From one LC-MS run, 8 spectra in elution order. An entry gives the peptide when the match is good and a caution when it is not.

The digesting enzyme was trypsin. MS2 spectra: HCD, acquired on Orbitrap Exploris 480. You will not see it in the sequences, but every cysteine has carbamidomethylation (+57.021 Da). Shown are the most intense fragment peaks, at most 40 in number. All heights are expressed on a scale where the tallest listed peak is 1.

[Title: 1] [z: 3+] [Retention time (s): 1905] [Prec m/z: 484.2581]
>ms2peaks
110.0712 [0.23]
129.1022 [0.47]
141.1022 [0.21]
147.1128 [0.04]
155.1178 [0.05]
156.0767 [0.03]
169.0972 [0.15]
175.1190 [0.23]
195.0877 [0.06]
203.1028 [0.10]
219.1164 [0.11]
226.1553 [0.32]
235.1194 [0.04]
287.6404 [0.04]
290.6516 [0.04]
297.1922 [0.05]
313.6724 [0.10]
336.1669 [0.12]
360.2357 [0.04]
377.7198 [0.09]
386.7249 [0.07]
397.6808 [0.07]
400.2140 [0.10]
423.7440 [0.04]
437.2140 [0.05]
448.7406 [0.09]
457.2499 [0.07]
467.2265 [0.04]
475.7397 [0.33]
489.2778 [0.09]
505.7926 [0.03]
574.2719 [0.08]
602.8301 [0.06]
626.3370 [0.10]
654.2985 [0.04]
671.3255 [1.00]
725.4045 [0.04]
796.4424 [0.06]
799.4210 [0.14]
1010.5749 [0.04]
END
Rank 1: M(ox)VGHTIAVHEGRK
Est. probability: 99%
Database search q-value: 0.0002 | Order taken from the database: M1-V2, G3-H4, T5-I6, G11-R12
Matched peaks: 147.1128: y1; 360.2357: y3; 489.2778: y4; 626.3370: y5; 313.6724: y5 2+; 725.4045: y6; 796.4424: y7; 1010.5749: y9; 505.7926: y9 2+; 602.8301: y11 2+; 129.1022: y1-H2O; 219.1164: a2; 110.0712: immonium H

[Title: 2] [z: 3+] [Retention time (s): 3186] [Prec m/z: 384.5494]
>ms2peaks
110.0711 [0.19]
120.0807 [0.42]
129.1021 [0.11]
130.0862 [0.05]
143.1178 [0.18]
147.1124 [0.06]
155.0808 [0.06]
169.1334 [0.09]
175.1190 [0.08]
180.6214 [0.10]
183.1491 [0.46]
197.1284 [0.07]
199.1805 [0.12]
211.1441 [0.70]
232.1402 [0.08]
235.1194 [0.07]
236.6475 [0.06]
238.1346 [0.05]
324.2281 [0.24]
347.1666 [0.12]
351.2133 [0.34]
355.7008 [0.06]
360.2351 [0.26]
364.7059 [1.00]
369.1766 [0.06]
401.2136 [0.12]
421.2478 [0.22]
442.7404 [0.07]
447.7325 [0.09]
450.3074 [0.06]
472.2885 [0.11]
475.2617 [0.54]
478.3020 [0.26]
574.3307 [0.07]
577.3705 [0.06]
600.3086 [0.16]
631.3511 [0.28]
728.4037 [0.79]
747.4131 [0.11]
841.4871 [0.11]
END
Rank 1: GIPHGAFPLSR
Est. probability: 60%
Matched peaks: 175.1190: y1; 472.2885: y4; 236.6475: y4 2+; 747.4131: y7; 442.7404: y8 2+; 143.1178: a2; 110.0711: immonium H; 120.0807: immonium F

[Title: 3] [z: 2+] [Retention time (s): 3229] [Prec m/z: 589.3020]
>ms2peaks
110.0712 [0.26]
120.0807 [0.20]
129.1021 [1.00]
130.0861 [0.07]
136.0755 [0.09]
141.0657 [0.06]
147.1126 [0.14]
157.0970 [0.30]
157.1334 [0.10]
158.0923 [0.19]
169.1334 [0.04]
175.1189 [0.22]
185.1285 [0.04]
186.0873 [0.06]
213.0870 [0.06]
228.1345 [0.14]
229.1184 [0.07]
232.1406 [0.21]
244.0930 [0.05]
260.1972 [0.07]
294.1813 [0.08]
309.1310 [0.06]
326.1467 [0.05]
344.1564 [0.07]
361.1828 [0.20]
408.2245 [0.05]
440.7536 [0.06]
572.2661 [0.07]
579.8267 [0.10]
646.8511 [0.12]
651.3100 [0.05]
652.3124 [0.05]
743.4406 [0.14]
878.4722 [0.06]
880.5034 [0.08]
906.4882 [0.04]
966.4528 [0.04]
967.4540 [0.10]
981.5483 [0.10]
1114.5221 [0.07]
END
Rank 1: NNATDVQIFR
Est. probability: 50%
Other possibilities: KIECNTVTGR (confidence 15%)
More than one peptide fits the precursor and some of the fragments.
Matched peaks (top candidate): 175.1189: y1; 878.4722: y7; 158.0923: y1-NH3; 120.0807: immonium F

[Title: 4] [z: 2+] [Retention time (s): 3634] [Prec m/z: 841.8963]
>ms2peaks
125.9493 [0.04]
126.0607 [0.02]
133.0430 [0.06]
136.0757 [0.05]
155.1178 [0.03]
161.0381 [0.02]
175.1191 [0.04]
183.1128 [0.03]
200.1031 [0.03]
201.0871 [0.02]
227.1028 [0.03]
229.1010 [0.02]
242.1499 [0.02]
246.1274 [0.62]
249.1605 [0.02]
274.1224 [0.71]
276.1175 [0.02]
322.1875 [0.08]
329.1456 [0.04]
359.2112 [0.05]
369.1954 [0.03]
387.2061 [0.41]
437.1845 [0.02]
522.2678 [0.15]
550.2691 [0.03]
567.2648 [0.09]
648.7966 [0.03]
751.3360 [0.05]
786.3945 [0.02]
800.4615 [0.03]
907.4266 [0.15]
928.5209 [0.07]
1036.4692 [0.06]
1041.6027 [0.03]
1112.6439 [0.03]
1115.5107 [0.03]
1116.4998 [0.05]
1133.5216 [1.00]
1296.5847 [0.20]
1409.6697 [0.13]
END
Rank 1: CILYPEGVNDAEFR
Est. probability: 99%
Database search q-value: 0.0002 | Protein: Aminotransferase class V-fold PLP-dependent enzyme (GQ588_14475, A0A857DK66) | Taxon: Dehalobacter restrictus | Order taken from the database: C1-I2, G7-V8, N9-D10, A11-E12
Matched peaks: 175.1191: y1; 322.1875: y2; 522.2678: y4; 751.3360: y6; 907.4266: y8; 1036.4692: y9; 1133.5216: y10; 567.2648: y10 2+; 1296.5847: y11; 648.7966: y11 2+; 1409.6697: y12; 274.1224: b2; 387.2061: b3; 550.2691: b4; 1115.5107: y10-H2O; 1116.4998: y10-NH3; 369.1954: b3-H2O; 133.0430: a1; 246.1274: a2; 359.2112: a3; 201.0871: internal-AE; 227.1028: internal-PE; 329.1456: internal-VND; 136.0757: immonium Y

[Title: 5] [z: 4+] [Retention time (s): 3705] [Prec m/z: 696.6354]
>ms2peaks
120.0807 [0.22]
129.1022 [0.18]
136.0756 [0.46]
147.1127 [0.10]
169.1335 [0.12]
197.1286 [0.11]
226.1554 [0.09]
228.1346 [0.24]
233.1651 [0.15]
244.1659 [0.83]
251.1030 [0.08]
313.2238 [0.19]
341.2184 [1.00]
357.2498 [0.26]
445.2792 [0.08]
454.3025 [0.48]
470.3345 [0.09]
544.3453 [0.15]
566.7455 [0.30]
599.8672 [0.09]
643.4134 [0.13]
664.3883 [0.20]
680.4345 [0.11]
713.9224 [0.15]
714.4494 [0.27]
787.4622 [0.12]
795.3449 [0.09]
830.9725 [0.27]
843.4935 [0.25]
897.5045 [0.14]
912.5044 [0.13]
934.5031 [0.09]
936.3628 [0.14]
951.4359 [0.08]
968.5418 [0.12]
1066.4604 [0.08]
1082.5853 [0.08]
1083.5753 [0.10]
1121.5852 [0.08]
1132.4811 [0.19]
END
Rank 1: KRPVYTGSAYSFVEIVSRPSLATVR
Est. probability: 90%
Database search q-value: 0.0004 | Order taken from the database: K1-A9, I15-R25
Matched peaks: 599.8672: y11 2+; 664.3883: y12 2+; 713.9224: y13 2+; 787.4622: y14 2+; 830.9725: y15 2+; 912.5044: y16 2+; 120.0807: immonium F; 136.0756: immonium Y

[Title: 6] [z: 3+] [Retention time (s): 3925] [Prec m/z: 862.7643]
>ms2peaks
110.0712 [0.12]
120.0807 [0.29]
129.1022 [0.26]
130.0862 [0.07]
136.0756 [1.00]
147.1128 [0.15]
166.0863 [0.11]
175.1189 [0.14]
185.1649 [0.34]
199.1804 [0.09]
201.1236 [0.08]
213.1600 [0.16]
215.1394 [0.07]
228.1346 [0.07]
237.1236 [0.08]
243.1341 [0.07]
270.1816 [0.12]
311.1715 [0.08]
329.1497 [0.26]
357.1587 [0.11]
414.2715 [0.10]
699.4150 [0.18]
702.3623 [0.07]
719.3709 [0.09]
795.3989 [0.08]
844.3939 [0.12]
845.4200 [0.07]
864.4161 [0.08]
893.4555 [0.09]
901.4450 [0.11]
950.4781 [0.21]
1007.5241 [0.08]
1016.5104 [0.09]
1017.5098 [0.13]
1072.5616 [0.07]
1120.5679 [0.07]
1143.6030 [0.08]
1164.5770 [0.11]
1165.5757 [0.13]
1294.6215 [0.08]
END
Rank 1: VLGMNLSQGGHLTHGSPVNISGTYF
Est. probability: 90%
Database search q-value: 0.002 | Order taken from the database: V1-L2, M4-S16, P17-V18, I20-T23
Matched peaks: 166.0863: y1; 329.1497: y2; 213.1600: b2; 270.1816: b3; 795.3989: b16 2+; 893.4555: b18 2+; 950.4781: b19 2+; 1120.5679: b23-H2O 2+; 185.1649: a2; 201.1236: internal-LS; 215.1394: internal-LT; 228.1346: internal-NL; 311.1715: internal-PVN; 110.0712: immonium H; 120.0807: immonium F; 136.0756: immonium Y

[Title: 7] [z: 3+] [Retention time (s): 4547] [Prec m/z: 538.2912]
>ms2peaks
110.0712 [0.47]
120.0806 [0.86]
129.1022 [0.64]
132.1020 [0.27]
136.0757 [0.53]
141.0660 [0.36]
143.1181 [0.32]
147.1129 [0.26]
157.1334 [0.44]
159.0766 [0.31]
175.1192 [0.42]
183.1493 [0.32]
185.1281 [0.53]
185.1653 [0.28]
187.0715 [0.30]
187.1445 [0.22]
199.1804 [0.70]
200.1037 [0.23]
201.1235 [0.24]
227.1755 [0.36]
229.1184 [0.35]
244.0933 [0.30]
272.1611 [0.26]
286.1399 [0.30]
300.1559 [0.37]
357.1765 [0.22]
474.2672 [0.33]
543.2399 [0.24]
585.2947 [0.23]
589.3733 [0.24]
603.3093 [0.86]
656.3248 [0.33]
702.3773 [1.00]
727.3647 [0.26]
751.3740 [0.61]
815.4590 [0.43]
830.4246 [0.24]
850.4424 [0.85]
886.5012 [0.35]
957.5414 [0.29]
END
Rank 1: no reliable match

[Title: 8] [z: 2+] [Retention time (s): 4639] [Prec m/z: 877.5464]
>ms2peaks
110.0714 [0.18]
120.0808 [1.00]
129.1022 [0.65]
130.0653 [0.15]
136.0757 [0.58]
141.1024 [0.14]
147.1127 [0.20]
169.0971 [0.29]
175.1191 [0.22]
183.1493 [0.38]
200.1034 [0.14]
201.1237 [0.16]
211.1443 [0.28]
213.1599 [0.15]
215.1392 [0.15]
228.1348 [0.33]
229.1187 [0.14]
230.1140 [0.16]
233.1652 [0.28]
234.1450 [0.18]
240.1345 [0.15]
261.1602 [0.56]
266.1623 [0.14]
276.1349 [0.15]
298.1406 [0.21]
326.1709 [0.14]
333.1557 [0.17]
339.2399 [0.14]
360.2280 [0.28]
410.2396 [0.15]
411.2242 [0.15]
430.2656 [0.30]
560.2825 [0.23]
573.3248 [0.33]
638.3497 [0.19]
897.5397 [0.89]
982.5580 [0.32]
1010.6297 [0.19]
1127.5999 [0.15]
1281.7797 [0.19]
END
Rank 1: FLVLGTLIPQGELLIK
Est. probability: 90%
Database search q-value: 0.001 | Order taken from the database: F1-L2, G5-L7, P9-I15
Matched peaks: 147.1127: y1; 897.5397: y8; 1010.6297: y9; 1281.7797: y12; 261.1602: b2; 360.2280: b3; 129.1022: y1-H2O; 233.1652: a2; 638.3497: internal-PQGELL; 120.0808: immonium F